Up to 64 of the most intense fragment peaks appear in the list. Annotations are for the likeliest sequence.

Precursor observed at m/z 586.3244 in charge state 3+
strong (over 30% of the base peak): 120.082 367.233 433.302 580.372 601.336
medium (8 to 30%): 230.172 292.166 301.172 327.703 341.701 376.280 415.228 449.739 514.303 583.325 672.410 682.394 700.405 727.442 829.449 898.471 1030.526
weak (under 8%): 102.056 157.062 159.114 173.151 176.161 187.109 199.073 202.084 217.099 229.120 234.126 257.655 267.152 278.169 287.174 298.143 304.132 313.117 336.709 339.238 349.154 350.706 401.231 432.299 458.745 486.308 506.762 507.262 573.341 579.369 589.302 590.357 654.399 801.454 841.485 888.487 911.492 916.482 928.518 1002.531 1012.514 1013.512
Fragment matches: y1 at 376.280, y2 at 433.302, y3 at 580.372, y4 at 727.442, y5 at 841.485, y6 at 928.518, b1 at 367.233, b2 at 514.303, b2²⁺ at 257.655, b3 at 601.336, b3²⁺ at 301.172, b4 at 700.405, b4²⁺ at 350.706, b5 at 829.449, b5²⁺ at 415.228, b6 at 916.482, b6²⁺ at 458.745, b7 at 1030.526, b8²⁺ at 589.302, y6-NH3 at 911.492, b3-H2O at 583.325, b3-H2O²⁺ at 292.166, b4-H2O at 682.394, b4-H2O²⁺ at 341.701, b6-H2O at 898.471, b6-H2O²⁺ at 449.739, b7-H2O at 1012.514, b7-H2O²⁺ at 506.762, a1 at 339.238, a2 at 486.308, a3 at 573.341, a4 at 672.410, a5 at 801.454, a6 at 888.487, a7 at 1002.531, int(SV-CO) at 159.114, int(SV) at 187.109, int(SN) at 202.084, int(VE) at 229.120, int(SNF) at 349.154, E immonium at 102.056, F immonium at 120.082, tag ion at 230.172, b7-H2O²⁺ 13C at 507.262, b7-H2O 13C at 1013.512
Ranking:
- (+229.16)-HFSVESNFFGK(+229.16), probability 99%
Mods: a TMT 6/10/11-plex tag on the N-terminus and a TMT 6/10/11-plex tag on K11
Formula: C77[13C]8H123N17[15N]2O21
Calculated mass: 1755.9350 Da
Precursor error: +9.3 ppm
Cleavages seen: 10 of 10
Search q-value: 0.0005
From protein: Oligopeptide/dipeptide ABC transporter, ATPase subunit (Dhaf_0457, B8G201)
Residues: 13-23
Observed mass: 1755.951 Da
Order taken from the database: none

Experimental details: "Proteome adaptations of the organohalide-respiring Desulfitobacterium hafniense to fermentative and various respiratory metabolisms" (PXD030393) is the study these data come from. The specimen is from Desulfitobacterium hafniense DCB-2. Sample conditions: strain: DCB-2; material: cells; extract: OFF-Gel peptide fraction; fraction: 09. Proteolytic enzyme: trypsin. Spectra were recorded on Orbitrap Fusion Lumos using HCD fragmentation.